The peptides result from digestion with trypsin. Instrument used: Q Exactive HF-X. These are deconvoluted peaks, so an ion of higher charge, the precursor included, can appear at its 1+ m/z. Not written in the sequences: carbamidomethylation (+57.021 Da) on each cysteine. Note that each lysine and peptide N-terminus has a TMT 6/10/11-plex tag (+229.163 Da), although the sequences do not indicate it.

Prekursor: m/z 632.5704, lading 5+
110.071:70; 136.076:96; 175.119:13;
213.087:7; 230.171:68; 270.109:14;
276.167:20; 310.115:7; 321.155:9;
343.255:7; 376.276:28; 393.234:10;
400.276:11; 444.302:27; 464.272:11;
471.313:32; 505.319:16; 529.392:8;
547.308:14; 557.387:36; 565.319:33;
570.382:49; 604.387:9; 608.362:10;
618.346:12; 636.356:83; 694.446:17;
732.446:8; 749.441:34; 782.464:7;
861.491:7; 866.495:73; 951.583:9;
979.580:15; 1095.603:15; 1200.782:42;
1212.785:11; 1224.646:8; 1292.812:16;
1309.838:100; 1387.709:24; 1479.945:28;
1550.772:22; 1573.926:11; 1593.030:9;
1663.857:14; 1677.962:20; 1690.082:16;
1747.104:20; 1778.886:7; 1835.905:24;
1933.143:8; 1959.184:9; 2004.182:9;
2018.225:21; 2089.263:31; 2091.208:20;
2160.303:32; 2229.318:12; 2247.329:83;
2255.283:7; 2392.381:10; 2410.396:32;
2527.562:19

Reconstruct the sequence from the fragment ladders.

For precursor m/z 632.5704 and charge 5+: neutral mass 3157.816 Da.

Stepping through the y ions from the C-terminus, beginning from water plus a proton (19.018):
y1 376.276: +357.258 = K(+229.16)
y2 505.319: +129.043 = E
y3 604.387: +99.068 = V
y4 732.446: +128.059 = Q
y5 861.491: +129.045 = E
y ion 1573.926: +712.435 = a stretch of undetermined residues
y ion 2018.225: +444.299 = a gap that could be K(+229.16) + S
y ion 2089.263: +71.038 = A
y ion 2160.303: +71.040 = A
y ion 2247.329: +87.026 = S
y ion 2410.396: +163.067 = Y
Delta mass, final y ion to intact peptide (MH+): 748.43 = a stretch of undetermined residues

b ions: N-terminus first, starting mass one proton (1.007):
b1 393.234: +392.227 = Y with the terminal +229.16
b2 464.272: +71.038 = A
b3 565.319: +101.047 = T
b4 636.356: +71.037 = A
b5 749.441: +113.085 = L/I

Partial sequence: YATALYSAA[444.299][712.435]EQVEK. Read L as L or I.

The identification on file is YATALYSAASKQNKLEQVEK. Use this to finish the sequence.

444.299 Da is SK(+229.16), whose residues add up to 444.290.
712.435 Da is QNK(+229.16)L, whose residues add up to 712.443.
Whole peptide: calculated 3157.816 Da, measured 3157.816.

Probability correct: 99%
Peaks accounted for:
136.076: imm(Y)
636.356: b_4
2247.329: y_14
230.171: cleaved tag
749.441: b_5
565.319: b_3
2160.303: y_13
2410.396: y_15
2089.263: y_12
376.276: y_1
2018.225: y_11
505.319: y_2
547.308: b_3-H2O
618.346: b_4-H2O
2229.318: y_14-H2O
1573.926: y_9
464.272: b_2
608.362: a_4
2392.381: y_15-H2O
393.234: b_1
604.387: y_3
732.446: y_4
861.491: y_5